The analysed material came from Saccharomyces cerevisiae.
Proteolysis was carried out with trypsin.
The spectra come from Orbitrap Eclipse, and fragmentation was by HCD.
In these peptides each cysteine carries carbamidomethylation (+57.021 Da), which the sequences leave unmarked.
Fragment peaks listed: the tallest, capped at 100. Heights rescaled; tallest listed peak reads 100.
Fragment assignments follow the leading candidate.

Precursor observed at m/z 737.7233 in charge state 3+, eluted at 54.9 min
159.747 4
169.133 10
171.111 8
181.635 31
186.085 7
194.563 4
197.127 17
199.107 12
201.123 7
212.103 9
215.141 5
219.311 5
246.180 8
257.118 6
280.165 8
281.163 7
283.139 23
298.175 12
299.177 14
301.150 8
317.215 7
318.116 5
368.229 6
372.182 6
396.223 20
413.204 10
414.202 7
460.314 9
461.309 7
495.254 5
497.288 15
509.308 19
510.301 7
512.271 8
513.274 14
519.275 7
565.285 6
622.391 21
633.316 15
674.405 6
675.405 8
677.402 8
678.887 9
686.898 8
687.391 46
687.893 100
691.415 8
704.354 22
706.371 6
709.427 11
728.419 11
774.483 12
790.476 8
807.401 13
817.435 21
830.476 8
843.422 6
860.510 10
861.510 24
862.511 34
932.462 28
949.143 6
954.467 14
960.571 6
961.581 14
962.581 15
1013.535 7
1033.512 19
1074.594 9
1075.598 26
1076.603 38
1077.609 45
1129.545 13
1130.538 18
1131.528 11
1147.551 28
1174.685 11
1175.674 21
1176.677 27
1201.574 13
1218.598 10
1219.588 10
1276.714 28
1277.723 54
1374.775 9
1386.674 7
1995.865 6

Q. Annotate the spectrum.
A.
- y3, 317.215
- y5, 519.275
- y6, 633.316
- y7, 704.354
- y8, 817.435
- y9, 932.462
- y10, 1033.512
- y11, 1147.551
- y12, 1218.598
- b2, 212.103
- b3, 283.139
- b4, 396.223
- b5, 509.308
- b6, 622.391
- b7, 709.427
- y11-H2O, 1129.545
- y11-NH3, 1130.538
- y11-H2O(2+), 565.285
- y12-NH3, 1201.574
- y17-NH3(2+), 843.422
- b7-H2O, 691.415
- b8-H2O, 790.476
- a4, 368.229
- internal-SVN, 301.150

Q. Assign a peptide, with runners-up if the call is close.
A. PNAIILSVNAANTDLANSDGLK
Conf.: confident

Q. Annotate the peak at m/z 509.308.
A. m/z 509.308 is due to b5, that is, the first 5 residues (PNAII), charge 1+.

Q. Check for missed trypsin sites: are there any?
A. None present.

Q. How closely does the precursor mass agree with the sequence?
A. Referenced to the computed m/z of 737.7254, the error is -2.8 ppm.